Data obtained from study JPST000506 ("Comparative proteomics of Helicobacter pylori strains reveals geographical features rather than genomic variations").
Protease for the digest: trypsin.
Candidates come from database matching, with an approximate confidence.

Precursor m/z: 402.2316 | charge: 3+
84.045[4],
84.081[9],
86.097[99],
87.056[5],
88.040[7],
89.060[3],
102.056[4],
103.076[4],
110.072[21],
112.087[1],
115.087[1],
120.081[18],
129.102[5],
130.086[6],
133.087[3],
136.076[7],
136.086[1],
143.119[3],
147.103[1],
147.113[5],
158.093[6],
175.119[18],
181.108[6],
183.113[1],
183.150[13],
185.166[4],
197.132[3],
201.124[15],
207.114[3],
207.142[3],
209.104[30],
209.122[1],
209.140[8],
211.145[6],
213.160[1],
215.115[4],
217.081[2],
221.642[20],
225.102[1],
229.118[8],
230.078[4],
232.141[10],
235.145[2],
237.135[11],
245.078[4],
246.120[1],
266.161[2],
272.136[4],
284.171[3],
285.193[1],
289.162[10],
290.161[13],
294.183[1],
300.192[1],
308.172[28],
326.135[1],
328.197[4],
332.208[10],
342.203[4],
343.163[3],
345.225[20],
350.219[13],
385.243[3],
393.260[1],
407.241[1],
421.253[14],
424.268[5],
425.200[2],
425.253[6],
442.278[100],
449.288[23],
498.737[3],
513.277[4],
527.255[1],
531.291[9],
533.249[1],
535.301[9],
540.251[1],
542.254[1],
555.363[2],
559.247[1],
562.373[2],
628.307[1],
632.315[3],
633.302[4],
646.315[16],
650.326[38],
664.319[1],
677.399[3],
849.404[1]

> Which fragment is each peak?
y1 +R	175.119
y2 +G	232.141
y3 +L	345.225
y4 +P	442.278
y4²⁺	221.642
y5 +L	555.363
b2 +HA	209.104
b3 +V	308.172
b4 +I	421.253
b5 +N	535.301
b6 +D	650.326
y1-NH3	158.093
y2-NH3	215.115
y3-NH3	328.197
y4-H2O	424.268
y4-NH3	425.253
b3-H2O	290.161
b6-H2O	632.315
b6-NH3	633.302
a2	181.108
a4	393.260
int(LP-CO)	183.150
int(VI-CO)	185.166
int(DL-CO)	201.124
int(LP)	211.145
int(VI)	213.160
int(DL)	229.118
int(ND)	230.078
int(IND)	343.163
L/I immonium	86.097
N immonium	87.056
D immonium	88.040
H immonium	110.072
R-NH3 immonium	112.087

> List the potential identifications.
HAVINDLPLGR 99%

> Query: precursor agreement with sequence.
Using the theoretical m/z of 402.2314, one obtains an error of +0.5 ppm.

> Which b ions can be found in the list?
b2, b3, b4, b5 and b6.

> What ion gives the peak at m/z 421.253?
The signal at m/z 421.253 is annotated b4: the first 4 residues (HAVI), charge 1+.

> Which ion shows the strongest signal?
The ion observed at m/z 442.278 is y4. It represents the last 4 residues (PLGR), charge 1+.